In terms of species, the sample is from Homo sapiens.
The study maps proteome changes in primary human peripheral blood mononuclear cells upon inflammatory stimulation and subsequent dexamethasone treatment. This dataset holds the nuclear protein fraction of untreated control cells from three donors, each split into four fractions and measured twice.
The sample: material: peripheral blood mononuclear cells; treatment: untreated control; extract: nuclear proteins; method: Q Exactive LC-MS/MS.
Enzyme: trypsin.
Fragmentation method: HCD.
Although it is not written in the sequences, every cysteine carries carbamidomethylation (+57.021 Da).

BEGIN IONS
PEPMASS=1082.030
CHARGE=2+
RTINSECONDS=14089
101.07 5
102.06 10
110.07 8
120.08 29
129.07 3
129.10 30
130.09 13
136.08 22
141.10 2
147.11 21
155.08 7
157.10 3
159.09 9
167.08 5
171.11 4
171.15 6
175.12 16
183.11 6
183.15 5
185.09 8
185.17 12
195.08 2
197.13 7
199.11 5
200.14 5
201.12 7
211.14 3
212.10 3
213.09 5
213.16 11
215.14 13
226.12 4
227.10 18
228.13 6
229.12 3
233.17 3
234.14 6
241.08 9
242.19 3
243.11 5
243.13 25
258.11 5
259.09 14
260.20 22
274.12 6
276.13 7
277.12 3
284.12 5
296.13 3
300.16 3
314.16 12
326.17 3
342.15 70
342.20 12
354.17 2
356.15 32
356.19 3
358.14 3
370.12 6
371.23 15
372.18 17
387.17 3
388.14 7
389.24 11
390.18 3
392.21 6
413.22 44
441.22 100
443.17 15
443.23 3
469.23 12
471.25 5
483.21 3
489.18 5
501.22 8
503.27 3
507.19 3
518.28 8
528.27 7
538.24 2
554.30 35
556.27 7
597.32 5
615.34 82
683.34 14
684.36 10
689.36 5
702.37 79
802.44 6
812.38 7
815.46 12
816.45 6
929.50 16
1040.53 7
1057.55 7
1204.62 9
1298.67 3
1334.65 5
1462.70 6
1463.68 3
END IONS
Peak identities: 101.07 (immonium Q), 102.06 (a1), 120.08 (immonium F), 129.10 (y1-H2O), 130.09 (y1-NH3), 147.11 (y1), 157.10 (internal SP-CO), 167.08 (internal SP-H2O), 183.11 (internal IS-H2O), 185.09 (internal SP), 185.17 (internal VL-CO), 199.11 (internal PE-CO), 200.14 (internal NI-CO), 201.12 (internal IS), 213.16 (internal VL), 215.14 (internal LE-CO), 227.10 (internal PE), 228.13 (internal NI), 241.08 (internal EE-H2O), 242.19 (y2-H2O), 243.11 (internal QN), 243.13 (internal LE), 259.09 (internal EE), 260.20 (y2), 276.13 (internal FQ), 277.12 (internal EF), 342.15 (b3-H2O), 342.20 (internal VLE), 354.17 (internal LEE-H2O), 356.15 (internal PEE), 371.23 (y3-H2O), 372.18 (internal LEE), 389.24 (y3), 390.18 (internal FQN), 441.22 (b4-H2O), 469.23 (internal PEEL), 471.25 (internal VLEE), 501.22 (internal LEEE), 518.28 (y4), 554.30 (b5-H2O), 597.32 (y5-H2O), 615.34 (y5), 683.34 (b6-H2O), 684.36 (y6-H2O), 702.37 (y6), 812.38 (b7-H2O), 815.46 (y7), 929.50 (y8), 1040.53 (y9-NH3), 1057.55 (y9), 1204.62 (y10), 1462.70 (y12)
Leading candidate: Q[Deamidated]MVVLEEEFQNISPEELK
Posterior probability: 99%
Competing matches: none close
PTMs: deamidation on Q1 | Molecular formula: C95H151N21O34S | Share of listed intensity explained: 75% | Cleavages seen: 11 of 17 | From protein: Glia maturation factor gamma (GMFG, O60234) | Residues: 41-58 | Taxon: Homo sapiens | Precursor neutral mass: 2162.045 Da | Residues the ladder does not order: Q1-E6